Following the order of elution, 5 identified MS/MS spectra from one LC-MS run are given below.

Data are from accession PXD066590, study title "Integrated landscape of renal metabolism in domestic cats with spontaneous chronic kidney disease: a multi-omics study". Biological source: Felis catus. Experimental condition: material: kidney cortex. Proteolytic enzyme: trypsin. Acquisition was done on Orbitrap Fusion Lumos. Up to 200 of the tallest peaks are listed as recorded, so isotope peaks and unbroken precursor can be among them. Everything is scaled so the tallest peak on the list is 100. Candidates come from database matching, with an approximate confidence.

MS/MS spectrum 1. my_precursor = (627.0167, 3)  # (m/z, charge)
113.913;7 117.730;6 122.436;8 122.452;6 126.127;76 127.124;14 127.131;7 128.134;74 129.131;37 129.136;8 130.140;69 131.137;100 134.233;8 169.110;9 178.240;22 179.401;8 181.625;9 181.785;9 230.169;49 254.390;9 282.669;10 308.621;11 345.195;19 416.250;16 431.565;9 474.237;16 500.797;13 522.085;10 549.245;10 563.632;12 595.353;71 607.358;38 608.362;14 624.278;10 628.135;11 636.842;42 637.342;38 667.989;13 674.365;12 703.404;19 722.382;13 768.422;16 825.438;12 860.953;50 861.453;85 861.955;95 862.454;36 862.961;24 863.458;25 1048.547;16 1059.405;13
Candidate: (+229.16)-DEK(+229.16)PAASDSSGK(+229.16) (good)
Interpreted peaks: 131.137 tag reporter, 126.127 tag reporter, 128.134 tag reporter, 130.140 tag reporter, 230.169 whole tag, 636.842 b8++, 637.342 b8++ M+1, 607.358 y4, 129.131 tag reporter, 345.195 b1, 703.404 y10++, 1048.547 y9, 474.237 b2, 416.250 b3++, 127.124 tag reporter, 608.362 y4 M+1, 722.382 y5, 129.136 tag reporter, 127.131 tag reporter

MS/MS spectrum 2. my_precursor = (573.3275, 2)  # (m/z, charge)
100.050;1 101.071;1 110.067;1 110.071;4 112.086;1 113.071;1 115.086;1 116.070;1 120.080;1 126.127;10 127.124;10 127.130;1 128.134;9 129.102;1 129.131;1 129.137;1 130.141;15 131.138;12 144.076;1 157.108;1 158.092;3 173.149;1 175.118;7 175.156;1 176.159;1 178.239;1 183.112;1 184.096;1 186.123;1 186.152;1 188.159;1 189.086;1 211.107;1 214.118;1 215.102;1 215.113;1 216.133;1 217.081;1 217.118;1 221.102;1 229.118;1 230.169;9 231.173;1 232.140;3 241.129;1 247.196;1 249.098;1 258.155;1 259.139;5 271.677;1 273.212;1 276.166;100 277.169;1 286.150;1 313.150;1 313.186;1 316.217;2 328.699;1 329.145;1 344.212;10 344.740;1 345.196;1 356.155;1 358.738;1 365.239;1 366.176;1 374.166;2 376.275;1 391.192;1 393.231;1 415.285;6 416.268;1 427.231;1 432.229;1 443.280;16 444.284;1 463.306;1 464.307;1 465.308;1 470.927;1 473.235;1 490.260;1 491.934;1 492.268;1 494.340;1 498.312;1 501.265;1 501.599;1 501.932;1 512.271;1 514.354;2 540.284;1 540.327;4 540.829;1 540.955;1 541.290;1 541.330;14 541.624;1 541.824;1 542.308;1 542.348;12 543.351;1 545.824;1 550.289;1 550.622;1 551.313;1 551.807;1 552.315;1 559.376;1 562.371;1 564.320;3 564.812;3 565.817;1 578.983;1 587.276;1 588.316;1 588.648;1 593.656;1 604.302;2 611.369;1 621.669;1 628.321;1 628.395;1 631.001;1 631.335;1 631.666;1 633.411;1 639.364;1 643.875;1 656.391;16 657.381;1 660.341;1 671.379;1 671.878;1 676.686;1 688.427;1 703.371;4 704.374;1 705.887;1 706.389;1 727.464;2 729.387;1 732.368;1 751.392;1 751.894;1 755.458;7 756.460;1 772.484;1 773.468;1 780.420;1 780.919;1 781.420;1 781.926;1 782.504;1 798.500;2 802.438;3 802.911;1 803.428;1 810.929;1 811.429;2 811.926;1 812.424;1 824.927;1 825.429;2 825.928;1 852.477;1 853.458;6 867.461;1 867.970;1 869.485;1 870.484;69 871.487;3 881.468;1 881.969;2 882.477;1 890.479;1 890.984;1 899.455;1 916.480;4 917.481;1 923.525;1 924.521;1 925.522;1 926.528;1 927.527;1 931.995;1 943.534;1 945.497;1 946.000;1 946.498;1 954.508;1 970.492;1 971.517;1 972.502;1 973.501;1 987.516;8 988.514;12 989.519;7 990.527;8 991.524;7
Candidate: (+229.16)-NVVNVDTR (firm)
Interpreted peaks: 276.166 y2, 870.484 b6, 656.391 b4, 443.280 b2, 130.141 tag reporter, 542.348 b3, 131.138 tag reporter, 344.212 b1, 126.127 tag reporter, 127.124 tag reporter, 230.169 whole tag, 128.134 tag reporter, 175.118 y1, 755.458 b5, 853.458 b6-NH3, 415.285 a2, 259.139 y2-NH3, 703.371 y6, 564.812 precursor-NH3++, 802.438 y7, 564.320 precursor-H2O++, 871.487 b6 M+1, 158.092 y1-NH3, 727.464 a5, 316.217 a1, 604.302 y5, 514.354 a3, 374.166 y3-NH3, 277.169 y2 M+1, 587.276 y5-NH3, 112.086 imm R-NH3, 258.155 y2-H2O, 214.118 int. VN, 129.131 tag reporter, 628.395 a4, 391.192 y3, 852.477 b6-H2O, 127.130 tag reporter, 129.137 tag reporter, 329.145 int. NVD, 639.364 b4-NH3, 490.260 y4, 217.081 int. DT, 157.108 y1-H2O, 186.123 int. VN-CO, 313.186 int. VVN, 543.351 b3 M+1, 473.235 y4-NH3, 215.102 int. VD, 756.460 b5 M+1, 704.374 y6 M+1, 189.086 int. DT-CO, 231.173 whole tag M+1, 954.508 b7-NH3, 444.284 b2 M+1

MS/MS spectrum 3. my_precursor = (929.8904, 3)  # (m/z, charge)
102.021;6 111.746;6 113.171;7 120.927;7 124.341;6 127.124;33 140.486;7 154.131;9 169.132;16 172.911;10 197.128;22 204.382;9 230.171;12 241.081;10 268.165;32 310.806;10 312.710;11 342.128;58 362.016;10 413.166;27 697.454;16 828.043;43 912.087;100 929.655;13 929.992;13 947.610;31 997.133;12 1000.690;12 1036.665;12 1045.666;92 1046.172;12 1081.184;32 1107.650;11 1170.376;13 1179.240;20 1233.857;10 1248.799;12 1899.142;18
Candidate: (+42.01)-SETAPVAPVAPAPAEK(+229.16)APVK(+229.16)K(+229.16) (good)
Interpreted peaks: 912.087 y11++, 1045.666 y14++, 342.128 b3-H2O, 828.043 y9++, 127.124 tag reporter, 268.165 int. APV, 1081.184 y15++, 947.610 y12++, 413.166 b4-H2O, 197.128 int. PV, 1179.240 y17++, 169.132 int. PV-CO, 1000.690 y5, 997.133 y13++, 1046.172 y14++ M+1, 1036.665 y14-H2O++, 230.171 whole tag, 241.081 b2-H2O

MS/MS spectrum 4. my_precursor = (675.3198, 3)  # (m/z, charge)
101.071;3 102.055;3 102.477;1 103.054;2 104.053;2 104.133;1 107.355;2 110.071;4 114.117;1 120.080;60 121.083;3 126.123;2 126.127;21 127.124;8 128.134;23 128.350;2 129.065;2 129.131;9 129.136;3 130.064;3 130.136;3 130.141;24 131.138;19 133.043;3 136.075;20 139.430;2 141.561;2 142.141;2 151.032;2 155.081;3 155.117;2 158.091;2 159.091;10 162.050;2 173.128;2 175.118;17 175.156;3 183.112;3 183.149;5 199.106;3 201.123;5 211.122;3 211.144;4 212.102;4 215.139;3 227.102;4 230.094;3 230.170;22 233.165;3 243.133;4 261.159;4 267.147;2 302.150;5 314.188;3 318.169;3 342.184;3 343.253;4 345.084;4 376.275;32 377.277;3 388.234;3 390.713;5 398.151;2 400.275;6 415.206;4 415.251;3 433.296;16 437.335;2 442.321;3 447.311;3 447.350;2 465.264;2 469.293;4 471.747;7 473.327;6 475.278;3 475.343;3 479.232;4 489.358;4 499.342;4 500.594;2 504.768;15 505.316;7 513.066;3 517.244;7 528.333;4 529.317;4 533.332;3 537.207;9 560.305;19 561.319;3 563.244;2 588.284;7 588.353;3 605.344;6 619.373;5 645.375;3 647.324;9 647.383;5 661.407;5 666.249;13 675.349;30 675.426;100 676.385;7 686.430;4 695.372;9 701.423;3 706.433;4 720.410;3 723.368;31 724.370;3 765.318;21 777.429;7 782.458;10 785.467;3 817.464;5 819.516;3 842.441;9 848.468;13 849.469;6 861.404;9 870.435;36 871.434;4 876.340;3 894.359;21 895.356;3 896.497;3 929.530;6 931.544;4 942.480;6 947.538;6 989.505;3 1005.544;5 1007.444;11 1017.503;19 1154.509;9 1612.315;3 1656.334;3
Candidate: (+229.16)-GIC(+57.02)YFFIEVEC(+57.02)SDR (firm)
Interpreted peaks: 120.080 imm F, 870.435 b5, 723.368 b4, 130.141 tag reporter, 128.134 tag reporter, 230.170 whole tag, 894.359 y7, 765.318 y6, 126.127 tag reporter, 136.075 imm Y, 560.305 b3, 1017.503 b6, 131.138 tag reporter, 175.118 y1, 666.249 y5, 1007.444 y8, 842.441 a5, 1154.509 y9, 537.207 y4, 695.372 a4, 129.131 tag reporter, 127.124 tag reporter, 400.275 b2, 243.133 int. IE, 261.159 int. FI, 871.434 b5 M+1, 133.043 imm C(cam), 895.356 y7 M+1, 233.165 int. FI-CO, 724.370 b4 M+1, 215.139 int. IE-CO, 121.083 imm F M+1, 989.505 a6, 102.055 imm E, 130.136 tag reporter, 129.136 tag reporter, 126.123 tag reporter, 158.091 y1-NH3

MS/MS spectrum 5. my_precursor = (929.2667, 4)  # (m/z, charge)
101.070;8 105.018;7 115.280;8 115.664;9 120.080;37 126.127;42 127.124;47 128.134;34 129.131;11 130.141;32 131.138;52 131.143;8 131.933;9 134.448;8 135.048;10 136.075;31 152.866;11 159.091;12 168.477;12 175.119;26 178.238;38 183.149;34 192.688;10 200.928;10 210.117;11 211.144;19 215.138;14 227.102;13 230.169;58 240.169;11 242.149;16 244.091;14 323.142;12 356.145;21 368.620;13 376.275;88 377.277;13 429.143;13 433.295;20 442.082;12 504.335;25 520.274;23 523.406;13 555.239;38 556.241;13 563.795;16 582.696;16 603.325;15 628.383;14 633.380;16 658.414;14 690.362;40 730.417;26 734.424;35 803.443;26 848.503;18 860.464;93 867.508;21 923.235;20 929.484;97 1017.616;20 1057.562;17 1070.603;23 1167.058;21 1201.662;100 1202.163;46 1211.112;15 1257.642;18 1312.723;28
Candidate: (+229.16)-NASTSLGPILEPEEVVDK(+229.16)LMDGILTEQK(+229.16) (good)
Interpreted peaks: 1201.662 y17++, 860.464 b7, 376.275 y1, 230.169 whole tag, 131.138 tag reporter, 127.124 tag reporter, 1202.163 y17++ M+1, 126.127 tag reporter, 690.362 b5, 734.424 y4, 128.134 tag reporter, 183.149 int. PI-CO, 130.141 tag reporter, 1312.723 b11, 803.443 b6, 504.335 y2, 1070.603 b9, 867.508 y11++, 356.145 int. EPE, 1017.616 y7, 211.144 int. PI, 633.380 y3, 603.325 b4, 215.138 int. LT, 377.277 y1 M+1, 227.102 int. EP, 129.131 tag reporter, 131.143 tag reporter, 101.070 imm Q